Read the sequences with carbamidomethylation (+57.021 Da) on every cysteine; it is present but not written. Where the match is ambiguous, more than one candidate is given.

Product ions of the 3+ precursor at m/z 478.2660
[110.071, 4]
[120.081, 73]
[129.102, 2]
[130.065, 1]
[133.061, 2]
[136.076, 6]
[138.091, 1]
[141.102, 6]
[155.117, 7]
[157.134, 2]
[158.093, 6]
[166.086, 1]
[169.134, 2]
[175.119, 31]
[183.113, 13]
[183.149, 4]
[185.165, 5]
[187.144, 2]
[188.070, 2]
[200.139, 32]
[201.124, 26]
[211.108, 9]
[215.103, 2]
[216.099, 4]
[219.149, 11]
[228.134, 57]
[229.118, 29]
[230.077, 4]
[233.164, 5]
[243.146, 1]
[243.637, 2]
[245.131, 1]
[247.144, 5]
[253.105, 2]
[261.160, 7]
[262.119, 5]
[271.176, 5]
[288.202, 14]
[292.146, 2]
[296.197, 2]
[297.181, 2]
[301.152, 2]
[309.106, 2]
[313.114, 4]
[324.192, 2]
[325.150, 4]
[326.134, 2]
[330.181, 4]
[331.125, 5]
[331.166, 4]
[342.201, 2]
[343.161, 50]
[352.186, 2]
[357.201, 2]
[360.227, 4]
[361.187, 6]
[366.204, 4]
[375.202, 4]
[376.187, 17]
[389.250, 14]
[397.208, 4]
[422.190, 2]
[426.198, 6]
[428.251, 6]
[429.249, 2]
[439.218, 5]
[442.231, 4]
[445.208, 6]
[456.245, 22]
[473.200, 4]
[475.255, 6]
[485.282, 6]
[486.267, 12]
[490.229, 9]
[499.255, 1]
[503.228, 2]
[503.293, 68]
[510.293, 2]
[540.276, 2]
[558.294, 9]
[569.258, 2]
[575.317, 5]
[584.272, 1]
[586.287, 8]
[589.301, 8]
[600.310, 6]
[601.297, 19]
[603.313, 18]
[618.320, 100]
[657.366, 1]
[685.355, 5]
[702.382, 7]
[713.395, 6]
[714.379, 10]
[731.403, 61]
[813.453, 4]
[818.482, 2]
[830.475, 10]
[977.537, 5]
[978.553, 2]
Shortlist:
* NLDIFVLDNTLR	firm, 99%
Calculated mass: 1431.7722 Da; Mass error: +2.8 ppm; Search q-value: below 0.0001; Neutral mass: 1431.776 Da
Fragment ions:
  120.081 F immonium
  158.093 y1-17
  175.119 y1
  200.139 a2
  201.124 int. LD-28
  211.108 b2-17
  216.099 int. NT
  219.149 int. FV-28
  228.134 b2
  229.118 int. LD
  230.077 int. DN
  233.164 int. IF-28
  243.146 y4-18^2+
  243.637 y4-17^2+
  247.144 int. FV
  261.160 int. IF
  271.176 y2-17
  288.202 y2
  301.152 y5-17^2+
  313.114 int. DNT-18
  325.150 b3-18
  326.134 b3-17
  331.125 int. DNT
  342.201 int. LDI
  343.161 b3
  357.201 y6-18^2+
  360.227 int. IFV
  366.204 y6^2+
  376.187 int. DIF
  389.250 y3
  428.251 a4
  439.218 b4-17
  442.231 int. VLDN
  456.245 b4
  475.255 int. DIFV
  485.282 y4-18
  486.267 y4-17
  503.293 y4
  575.317 a5
  586.287 b5-17
  600.310 y5-18
  601.297 y5-17
  603.313 b5
  618.320 y5
  685.355 b6-17
  702.382 b6
  713.395 y6-18
  714.379 y6-17
  731.403 y6
  813.453 y7-17
  830.475 y7
  977.537 y8

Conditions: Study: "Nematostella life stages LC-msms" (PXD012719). The sample under study is from Nematostella vectensis. Cleaved with trypsin. Fragmentation: HCD; instrument: Q Exactive.